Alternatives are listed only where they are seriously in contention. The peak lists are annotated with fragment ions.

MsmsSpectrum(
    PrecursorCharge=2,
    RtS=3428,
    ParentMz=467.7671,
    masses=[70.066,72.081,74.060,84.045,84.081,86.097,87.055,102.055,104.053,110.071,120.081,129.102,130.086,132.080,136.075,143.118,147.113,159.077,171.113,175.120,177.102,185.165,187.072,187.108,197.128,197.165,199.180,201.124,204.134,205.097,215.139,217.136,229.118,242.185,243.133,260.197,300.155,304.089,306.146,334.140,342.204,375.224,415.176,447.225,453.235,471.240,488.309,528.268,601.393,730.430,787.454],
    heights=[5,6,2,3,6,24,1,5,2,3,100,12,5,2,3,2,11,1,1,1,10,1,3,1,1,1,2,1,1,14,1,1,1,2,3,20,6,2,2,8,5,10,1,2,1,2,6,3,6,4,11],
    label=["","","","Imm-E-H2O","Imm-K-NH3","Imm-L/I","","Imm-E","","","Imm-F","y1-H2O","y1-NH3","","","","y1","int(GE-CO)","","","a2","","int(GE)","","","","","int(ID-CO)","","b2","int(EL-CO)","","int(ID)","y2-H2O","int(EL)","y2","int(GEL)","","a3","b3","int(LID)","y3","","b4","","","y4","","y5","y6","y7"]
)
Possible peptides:
1) FGELIDLK - 95%
Calculated monoisotopic mass: 933.5171 Da | Precursor mass error: +2.7 ppm

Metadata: Source organism: Maribacter sp. MAR_2009_72. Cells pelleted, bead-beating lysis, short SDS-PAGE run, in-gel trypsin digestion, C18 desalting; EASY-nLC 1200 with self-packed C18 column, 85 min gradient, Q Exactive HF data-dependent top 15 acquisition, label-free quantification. Conditions of this sample: strain: MAR_2009_72 (DSM 29384); material: cells; medium: HaHa_100V with 0.3 g/L casamino acids; treatment: galactose; dose: 2 g/L; time: harvest at OD600 0.25. The digesting enzyme was trypsin. Acquired on Q Exactive HF with HCD.